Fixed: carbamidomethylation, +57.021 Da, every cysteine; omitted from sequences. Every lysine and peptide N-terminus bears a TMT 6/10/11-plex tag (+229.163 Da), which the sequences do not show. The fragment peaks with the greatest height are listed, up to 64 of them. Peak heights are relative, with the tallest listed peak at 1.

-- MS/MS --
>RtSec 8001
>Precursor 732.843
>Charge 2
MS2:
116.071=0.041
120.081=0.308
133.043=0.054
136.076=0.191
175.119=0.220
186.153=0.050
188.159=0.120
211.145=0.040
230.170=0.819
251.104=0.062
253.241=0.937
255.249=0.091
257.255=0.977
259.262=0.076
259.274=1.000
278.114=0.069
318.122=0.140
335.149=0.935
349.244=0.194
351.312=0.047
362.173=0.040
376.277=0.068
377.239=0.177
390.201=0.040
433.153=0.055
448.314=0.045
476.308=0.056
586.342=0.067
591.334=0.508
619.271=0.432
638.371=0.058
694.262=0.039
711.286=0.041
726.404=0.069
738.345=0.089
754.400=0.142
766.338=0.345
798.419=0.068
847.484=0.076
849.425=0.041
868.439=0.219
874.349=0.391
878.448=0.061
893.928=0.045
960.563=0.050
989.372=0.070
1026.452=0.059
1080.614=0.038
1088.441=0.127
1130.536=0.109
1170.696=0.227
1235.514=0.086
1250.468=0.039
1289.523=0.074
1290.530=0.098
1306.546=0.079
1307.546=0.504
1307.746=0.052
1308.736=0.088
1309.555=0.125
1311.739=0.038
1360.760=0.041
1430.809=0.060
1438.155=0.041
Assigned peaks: y1 +R (175.119), y2 +C (335.149), y5 +NFD (711.286), y6 +Y (874.349), y7 +D (989.372), y8 +V (1088.441), b1 +F (377.239), b2 +V (476.308), b3 +D (591.334), b4 +Y (754.400), b5 +N (868.439), b7 +FD (1130.536), y2-NH3 (318.122), y3-NH3 (433.153), y5-NH3 (694.262), a1 (349.244), a2 (448.314), a4 (726.404), imm. F (120.081), imm. C(cam) (133.043), imm. Y (136.076), cleaved tag (230.170)
Putative peptide: FVDYNFDCR
Confidence in the match: 0.99
Formula: C63[13C]4H94N15[15N]O19S
Share of listed intensity explained: 43%
Backbone bonds with an ion: 7 of 8
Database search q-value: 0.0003
Protein: acetate--CoA ligase (MGAL_10B092224B, A0A8B6DFQ1)
Residues: 61-69
Species: Mytilus galloprovincialis
Measured neutral mass: 1463.671 Da
Order not fixed by the main ion series: F6-D7
Likely interfering peptide: CGGDFPYPIIADKER, 3+, precursor 732.72. Ions: b4 (619.271), b5 (766.338), y5 (847.484), y6 (960.563), b7 (1026.452)

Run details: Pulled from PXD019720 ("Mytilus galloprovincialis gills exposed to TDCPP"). Organism of origin: Mytilus galloprovincialis. Experimental condition: run type: fraction series; material: gills; mixed conditions: control, solvent control (acetone) and TDCPP 10 µg/L at 7 and 28 days; extract: high pH reversed-phase peptide fraction; fraction: fraction 4. Protease used: trypsin. Instrument = LTQ Orbitrap Elite.